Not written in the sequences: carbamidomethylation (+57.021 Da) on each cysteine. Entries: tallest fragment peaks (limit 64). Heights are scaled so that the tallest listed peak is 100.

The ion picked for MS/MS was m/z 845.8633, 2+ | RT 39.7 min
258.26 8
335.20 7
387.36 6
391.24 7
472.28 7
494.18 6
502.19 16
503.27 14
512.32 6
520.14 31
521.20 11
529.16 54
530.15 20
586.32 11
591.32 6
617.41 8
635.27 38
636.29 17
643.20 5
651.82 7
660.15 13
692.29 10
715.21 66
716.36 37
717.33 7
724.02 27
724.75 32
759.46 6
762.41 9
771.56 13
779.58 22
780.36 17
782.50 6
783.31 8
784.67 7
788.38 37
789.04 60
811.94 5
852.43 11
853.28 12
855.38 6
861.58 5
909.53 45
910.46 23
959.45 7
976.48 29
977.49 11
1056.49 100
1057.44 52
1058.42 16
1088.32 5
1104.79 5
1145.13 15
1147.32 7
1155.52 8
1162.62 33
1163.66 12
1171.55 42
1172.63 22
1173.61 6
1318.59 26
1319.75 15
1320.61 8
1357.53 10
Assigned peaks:
335.20 → y(2) +CR
472.28 → y(3) +H
529.16 → y(4) +G
715.21 → y(5) +W
852.43 → y(6) +H
909.53 → y(7) +G
1056.49 → y(8) +F
1171.55 → y(9) +D
586.32 → y(9)^2+
1318.59 → y(10) +F
660.15 → y(10)^2+
724.02 → y(11)^2+ +K
788.38 → y(12)^2+ +E
520.14 → b(4)
635.27 → b(5) +D
782.50 → b(6) +F
976.48 → b(8) +GH
1162.62 → b(9) +W
512.32 → y(4)-NH3
779.58 → y(12)-H2O^2+
502.19 → b(4)-H2O
617.41 → b(5)-H2O
959.45 → b(8)-NH3
521.20 → b(4) 13C
530.15 → y(4) 13C
636.29 → b(5) 13C
716.36 → y(5) 13C
910.46 → y(7) 13C
977.49 → b(8) 13C
1057.44 → y(8) 13C
1163.66 → b(9) 13C
1172.63 → y(9) 13C
1319.75 → y(10) 13C
Plausible peptides:
1. N[+0.9840]EKFDFGHWGHCR: near certain
Modified residues: deamidation on N1 | Share of listed intensity explained: 72% | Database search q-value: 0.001 | Measured neutral mass: 1689.712 Da | Residues the ladder does not order: C12-R13

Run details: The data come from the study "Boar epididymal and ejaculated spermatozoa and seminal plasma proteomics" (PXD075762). Species sampled: Sus scrofa domesticus. Experimental condition: strain: Pietrain; material: ejaculated spermatozoa; health: mature fertile; fraction: gel band 19; extract: SDS extraction, SDS-PAGE in-gel tryptic digest. Enzyme: trypsin. Spectra from LTQ Orbitrap Velos, fragmentation method CID. Fragment tolerance: 0.5 m/z.